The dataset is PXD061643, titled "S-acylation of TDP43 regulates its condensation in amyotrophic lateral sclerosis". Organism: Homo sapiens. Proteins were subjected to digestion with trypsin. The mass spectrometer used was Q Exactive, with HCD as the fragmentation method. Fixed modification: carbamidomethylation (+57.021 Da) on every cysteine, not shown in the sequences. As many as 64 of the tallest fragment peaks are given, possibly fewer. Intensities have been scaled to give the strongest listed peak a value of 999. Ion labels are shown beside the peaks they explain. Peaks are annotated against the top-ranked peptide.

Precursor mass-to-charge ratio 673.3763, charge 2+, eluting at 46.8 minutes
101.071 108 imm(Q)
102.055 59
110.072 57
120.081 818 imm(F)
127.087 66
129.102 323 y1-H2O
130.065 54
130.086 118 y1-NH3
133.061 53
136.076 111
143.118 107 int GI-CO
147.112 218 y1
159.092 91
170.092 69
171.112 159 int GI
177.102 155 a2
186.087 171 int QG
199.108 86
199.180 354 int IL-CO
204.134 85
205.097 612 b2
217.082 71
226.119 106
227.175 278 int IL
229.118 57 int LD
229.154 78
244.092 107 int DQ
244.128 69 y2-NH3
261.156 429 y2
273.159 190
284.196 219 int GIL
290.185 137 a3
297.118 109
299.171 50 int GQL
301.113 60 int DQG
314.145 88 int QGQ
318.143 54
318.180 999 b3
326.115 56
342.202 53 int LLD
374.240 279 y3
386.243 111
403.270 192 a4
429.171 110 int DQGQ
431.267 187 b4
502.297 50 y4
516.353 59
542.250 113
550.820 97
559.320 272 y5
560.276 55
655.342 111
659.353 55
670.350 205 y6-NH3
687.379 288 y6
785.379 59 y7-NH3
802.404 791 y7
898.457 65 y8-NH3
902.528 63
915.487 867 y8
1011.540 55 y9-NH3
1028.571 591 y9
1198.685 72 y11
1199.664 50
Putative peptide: FGILLDQGQLNK
Probability: 99%
Runners-up: -
Mods: none
Molecular formula: C61H100N16O18
Monoisotopic mass: 1344.7402 Da
Precursor mass error: -1.6 ppm
Bonds covered: 11 of 11
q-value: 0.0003
Precursor neutral mass: 1344.738 Da
Specificity: one end was not made by the enzyme
Stretches of unproven order: none